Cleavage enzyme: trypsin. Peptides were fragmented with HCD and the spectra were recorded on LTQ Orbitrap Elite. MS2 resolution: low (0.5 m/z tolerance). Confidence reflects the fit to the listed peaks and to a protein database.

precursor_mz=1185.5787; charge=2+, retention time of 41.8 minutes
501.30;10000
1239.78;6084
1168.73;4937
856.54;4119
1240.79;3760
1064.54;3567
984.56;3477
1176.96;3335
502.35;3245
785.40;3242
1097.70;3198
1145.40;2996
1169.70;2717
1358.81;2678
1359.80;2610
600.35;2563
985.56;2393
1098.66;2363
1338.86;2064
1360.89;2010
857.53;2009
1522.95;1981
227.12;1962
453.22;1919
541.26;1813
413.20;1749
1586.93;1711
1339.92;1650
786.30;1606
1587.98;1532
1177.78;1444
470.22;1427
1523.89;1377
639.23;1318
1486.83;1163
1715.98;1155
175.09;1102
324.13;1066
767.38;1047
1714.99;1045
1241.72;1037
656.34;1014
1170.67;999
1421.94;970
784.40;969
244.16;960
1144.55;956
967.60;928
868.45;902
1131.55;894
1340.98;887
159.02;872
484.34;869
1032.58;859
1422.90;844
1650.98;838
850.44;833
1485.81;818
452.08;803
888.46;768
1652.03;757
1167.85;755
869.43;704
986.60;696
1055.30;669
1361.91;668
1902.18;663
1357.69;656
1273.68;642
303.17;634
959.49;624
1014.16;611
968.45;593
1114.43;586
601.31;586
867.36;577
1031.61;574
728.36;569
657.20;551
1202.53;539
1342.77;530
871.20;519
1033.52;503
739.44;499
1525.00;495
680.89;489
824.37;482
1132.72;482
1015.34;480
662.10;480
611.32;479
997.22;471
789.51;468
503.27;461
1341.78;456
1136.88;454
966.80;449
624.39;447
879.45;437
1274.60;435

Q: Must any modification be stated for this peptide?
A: Yes, the peptide carries oxidation on M8.

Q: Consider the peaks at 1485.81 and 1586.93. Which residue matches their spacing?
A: It works out to 101.12, which fits threonine (T) (residue mass 101.05).

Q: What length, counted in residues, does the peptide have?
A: It contains 21 residues.

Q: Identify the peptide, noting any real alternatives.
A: QDPEWQTM[Oxidation]VAALQAGQVPTQR
P(correct): 0.99

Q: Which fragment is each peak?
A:
159.02,Imm-W
175.09,y1
227.12,b2-NH3
244.16,b2
303.17,y2
324.13,b3-NH3
453.22,b4-NH3
470.22,b4
484.34,y4-NH3
501.30,y4
502.35,y4 isotope
600.35,y5
601.31,y5 isotope
639.23,b5-NH3
656.34,b5
657.20,b5 isotope
728.36,y6
767.38,b6-NH3
784.40,b6
785.40,y7
786.30,y7 isotope
856.54,y8
857.53,y8 isotope
867.36,b7-H2O
868.45,b7-NH3
967.60,y9-NH3
968.45,y9-NH3 isotope
984.56,y9
985.56,y9 isotope
1032.58,b8
1033.52,b8 isotope
1097.70,y10
1098.66,y10 isotope
1114.43,b9-NH3
1131.55,b9
1132.72,b9 isotope
1168.73,y11
1169.70,y11 isotope
1176.96,precursor-H2O(2+)
1202.53,b10
1239.78,y12
1240.79,y12 isotope
1273.68,b11
1274.60,b11 isotope
1338.86,y13
1339.92,y13 isotope
1485.81,y14
1586.93,y15
1587.98,y15 isotope
1714.99,y16
1715.98,y16 isotope